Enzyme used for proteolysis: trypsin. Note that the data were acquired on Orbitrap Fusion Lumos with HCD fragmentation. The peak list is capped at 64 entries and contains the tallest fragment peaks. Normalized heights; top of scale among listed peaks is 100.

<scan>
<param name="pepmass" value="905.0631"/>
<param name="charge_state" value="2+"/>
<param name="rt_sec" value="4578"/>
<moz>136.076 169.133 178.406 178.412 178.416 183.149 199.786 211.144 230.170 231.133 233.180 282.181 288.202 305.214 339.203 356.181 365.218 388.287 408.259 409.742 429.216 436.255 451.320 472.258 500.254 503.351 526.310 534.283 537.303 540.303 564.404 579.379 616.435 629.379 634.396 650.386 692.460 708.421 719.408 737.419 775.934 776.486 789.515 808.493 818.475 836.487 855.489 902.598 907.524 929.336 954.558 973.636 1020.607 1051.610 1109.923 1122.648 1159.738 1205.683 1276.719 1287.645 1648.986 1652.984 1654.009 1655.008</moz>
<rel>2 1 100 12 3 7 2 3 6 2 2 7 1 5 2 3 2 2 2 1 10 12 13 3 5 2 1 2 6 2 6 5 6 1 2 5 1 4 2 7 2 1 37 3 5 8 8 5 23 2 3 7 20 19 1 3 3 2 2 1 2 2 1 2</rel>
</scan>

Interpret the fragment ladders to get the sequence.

The precursor at m/z 905.0631 with charge 2+ has a neutral mass of 1808.112 Da.

With water plus a proton (19.018) as the starting point, the y ladder from the C-terminus reads:
y1 451.320: +432.302 = K(+304.21)
y2 564.404: +113.084 = L/I
y3 692.460: +128.056 = Q
y4 789.515: +97.055 = P
y5 902.598: +113.083 = L/I
y6 973.636: +71.038 = A
y8 1159.738: +186.102 = possibly S + V
Last y ion to whole peptide (MH+): 649.38 = an open gap

The b series goes from the N-terminus, and its starting value is a proton (1.007):
b1 436.255: +435.248 = M with the terminal +304.21
b2 537.303: +101.048 = T
b3 650.386: +113.083 = L/I
b4 737.419: +87.033 = S
b5 836.487: +99.068 = V
b6 907.524: +71.037 = A
b7 1020.607: +113.083 = L/I

The peptide in the match is (tmtpro)-MTISVALPQLK(tmtpro), at 1808.109 Da by calculation. The mass differences alone cannot distinguish L from I.

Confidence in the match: 99%
Labelled peaks: 789.515 = y_4 | 907.524 = b_6 | 1020.607 = b_7 | 451.320 = y_1 | 436.255 = b_1 | 836.487 = b_5 | 282.181 = int ALP | 973.636 = y_6 | 737.419 = b_4 | 564.404 = y_2 | 537.303 = b_2 | 818.475 = b_5-H2O | 902.598 = y_5 | 650.386 = b_3 | 305.214 = intact tag | 1159.738 = y_8 | 808.493 = a_5 | 408.259 = a_1 | 719.408 = b_4-H2O | 339.203 = int LPQ | 692.460 = y_3